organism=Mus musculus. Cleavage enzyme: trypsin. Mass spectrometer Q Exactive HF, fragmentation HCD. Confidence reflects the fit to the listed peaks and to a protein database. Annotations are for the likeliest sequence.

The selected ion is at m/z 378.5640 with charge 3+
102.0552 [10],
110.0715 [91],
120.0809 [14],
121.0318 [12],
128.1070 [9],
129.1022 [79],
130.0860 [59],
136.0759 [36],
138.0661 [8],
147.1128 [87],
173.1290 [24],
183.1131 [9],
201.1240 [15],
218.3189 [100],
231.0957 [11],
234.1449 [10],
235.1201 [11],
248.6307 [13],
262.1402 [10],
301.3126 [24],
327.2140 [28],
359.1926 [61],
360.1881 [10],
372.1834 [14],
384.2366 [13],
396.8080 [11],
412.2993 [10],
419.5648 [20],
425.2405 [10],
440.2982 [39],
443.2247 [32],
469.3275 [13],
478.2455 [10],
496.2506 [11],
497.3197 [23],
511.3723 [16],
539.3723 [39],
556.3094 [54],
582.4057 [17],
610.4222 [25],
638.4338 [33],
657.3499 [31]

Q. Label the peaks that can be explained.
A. 147.1128 [y1 +K], 262.1402 [y2 +D], 359.1926 [y3 +P], 496.2506 [y4 +H], 248.6307 [y4++], 327.2140 [b3 +RAV], 440.2982 [b4 +L], 539.3723 [b5 +V], 638.4338 [b6 +V], 129.1022 [y1-H2O], 130.0860 [y1-NH3], 478.2455 [y4-H2O], 511.3723 [a5], 235.1201 [int(HP)], 110.0715 [Imm-H]

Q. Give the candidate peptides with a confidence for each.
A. RAVLVVHPDK
How sure: secure

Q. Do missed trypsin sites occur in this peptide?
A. 1 skipped, after R1.

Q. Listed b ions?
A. b3, b4, b5 and b6.